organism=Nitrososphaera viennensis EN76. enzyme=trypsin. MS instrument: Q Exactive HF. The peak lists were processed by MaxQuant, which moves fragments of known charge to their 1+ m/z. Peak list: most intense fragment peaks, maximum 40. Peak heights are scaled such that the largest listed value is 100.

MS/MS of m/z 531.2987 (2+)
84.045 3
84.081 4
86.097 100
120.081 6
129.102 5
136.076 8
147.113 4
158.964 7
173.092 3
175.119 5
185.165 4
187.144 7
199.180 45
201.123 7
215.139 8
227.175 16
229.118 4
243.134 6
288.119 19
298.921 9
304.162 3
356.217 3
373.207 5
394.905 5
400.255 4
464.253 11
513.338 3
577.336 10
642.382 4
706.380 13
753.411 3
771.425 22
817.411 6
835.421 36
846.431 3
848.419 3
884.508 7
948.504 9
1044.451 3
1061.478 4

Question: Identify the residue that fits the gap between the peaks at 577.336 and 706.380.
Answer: Here the gap is 129.044, a match for glutamate (E) with its residue mass of 129.043.

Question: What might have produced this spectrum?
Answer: ILEELGM[Oxidation]IK - 0.99

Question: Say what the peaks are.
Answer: [(86.097, "immonium L/I"), (199.180, "a2"), (835.421, "y7"), (771.425, "y7-CH4SO"), (227.175, "b2"), (706.380, "y6"), (464.253, "y4"), (577.336, "y5"), (948.504, "y8"), (215.139, "int. LE-CO"), (884.508, "y8-CH4SO"), (817.411, "y7-H2O"), (243.134, "int. LE"), (129.102, "y1-H2O"), (642.382, "y6-CH4SO"), (400.255, "y4-CH4SO"), (147.113, "y1"), (84.081, "immonium K-NH3"), (513.338, "y5-CH4SO"), (84.045, "immonium E-H2O"), (356.217, "b3")]

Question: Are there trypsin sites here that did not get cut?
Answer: None.

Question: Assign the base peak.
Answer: m/z 86.097 is identified as immonium L/I, representing the immonium ion of leucine or isoleucine.

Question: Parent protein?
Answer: Monovalent cation/proton antiporter-2 family protein (NVIE_020730, A0A060HLG2), residues 157 to 165.

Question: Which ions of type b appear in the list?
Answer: b2 and b3.